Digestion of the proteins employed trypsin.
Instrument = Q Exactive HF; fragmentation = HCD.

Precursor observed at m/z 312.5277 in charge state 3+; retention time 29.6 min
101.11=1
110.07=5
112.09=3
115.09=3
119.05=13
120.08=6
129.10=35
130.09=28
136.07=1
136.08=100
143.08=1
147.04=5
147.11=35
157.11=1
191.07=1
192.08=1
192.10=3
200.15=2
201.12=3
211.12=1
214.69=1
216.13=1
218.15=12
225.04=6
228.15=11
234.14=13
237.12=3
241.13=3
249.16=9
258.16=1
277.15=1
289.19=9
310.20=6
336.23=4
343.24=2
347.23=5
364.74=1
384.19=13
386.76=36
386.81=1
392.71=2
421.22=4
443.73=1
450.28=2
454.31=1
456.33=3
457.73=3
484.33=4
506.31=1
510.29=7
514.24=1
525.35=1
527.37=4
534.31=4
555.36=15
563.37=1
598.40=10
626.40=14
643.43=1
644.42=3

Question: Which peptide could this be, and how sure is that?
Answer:
- YTRLLAAK, probability 0.99

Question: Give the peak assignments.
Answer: K immonium 101.11; R-17 immonium 112.09; internal AA-28 115.09; y1-18 129.10; y1-17 130.09; Y immonium 136.08; internal AA 143.08; y1 147.11; y2-17 201.12; b3^2 211.12; y2 218.15; a2 237.12; internal TR 258.16; y3 289.19; y6^2 336.23; y7^2 386.76; b3 421.22; internal RLLA 454.31; internal TRLL 484.33; a4 506.31; b4 534.31

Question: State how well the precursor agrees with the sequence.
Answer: That is an error of +1.4 ppm, since the calculated m/z is 312.5273.

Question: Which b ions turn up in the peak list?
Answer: b3 and b4.

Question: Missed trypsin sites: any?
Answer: Uncut after R3; total 1.

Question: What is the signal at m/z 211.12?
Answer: The signal at m/z 211.12 corresponds to b3^2, namely the first 3 residues (YTR), charge 2+.